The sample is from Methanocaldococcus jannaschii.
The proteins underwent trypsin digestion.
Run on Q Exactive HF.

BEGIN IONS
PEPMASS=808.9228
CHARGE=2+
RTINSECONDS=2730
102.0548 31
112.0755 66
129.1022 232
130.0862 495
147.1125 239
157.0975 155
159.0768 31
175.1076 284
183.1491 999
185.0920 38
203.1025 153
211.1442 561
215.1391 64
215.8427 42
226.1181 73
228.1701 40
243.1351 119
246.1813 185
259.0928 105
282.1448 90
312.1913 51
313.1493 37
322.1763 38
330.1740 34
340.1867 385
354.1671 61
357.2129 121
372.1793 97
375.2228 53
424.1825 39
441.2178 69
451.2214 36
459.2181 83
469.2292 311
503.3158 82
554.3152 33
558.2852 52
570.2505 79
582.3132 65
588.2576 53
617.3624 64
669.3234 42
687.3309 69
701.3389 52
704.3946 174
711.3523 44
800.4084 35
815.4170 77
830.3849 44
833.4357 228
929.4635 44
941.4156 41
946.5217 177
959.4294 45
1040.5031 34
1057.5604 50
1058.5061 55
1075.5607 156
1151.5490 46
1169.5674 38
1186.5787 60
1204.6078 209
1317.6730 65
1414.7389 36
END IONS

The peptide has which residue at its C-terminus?
Lysine, K.

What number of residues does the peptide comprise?
A total of 14 residues.

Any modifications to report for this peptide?
Nope.

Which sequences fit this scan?
TTPLEEIESNKEVK, 99%

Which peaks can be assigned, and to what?
102.0548 (imm(E)), 129.1022 (y1-H2O), 130.0862 (y1-NH3), 147.1125 (y1), 175.1076 (a2), 183.1491 (int PL-CO), 185.0920 (b2-H2O), 203.1025 (b2), 211.1442 (int PL), 215.1391 (int LE-CO), 228.1701 (y2-H2O), 243.1351 (int LE), 246.1813 (y2), 259.0928 (int EE), 282.1448 (b3-H2O), 312.1913 (int TPL), 322.1763 (int PLE-H2O), 330.1740 (int SNK), 340.1867 (int PLE), 354.1671 (int LEE-H2O), 357.2129 (y3-H2O), 372.1793 (int LEE), 375.2228 (y3), 459.2181 (int ESNK), 469.2292 (int PLEE), 503.3158 (y4), 582.3132 (int PLEEI), 617.3624 (y5), 704.3946 (y6), 711.3523 (int PLEEIE), 800.4084 (parent-NH3^2), 815.4170 (y7-H2O), 833.4357 (y7), 946.5217 (y8), 1057.5604 (y9-H2O), 1075.5607 (y9), 1204.6078 (y10), 1317.6730 (y11), 1414.7389 (y12)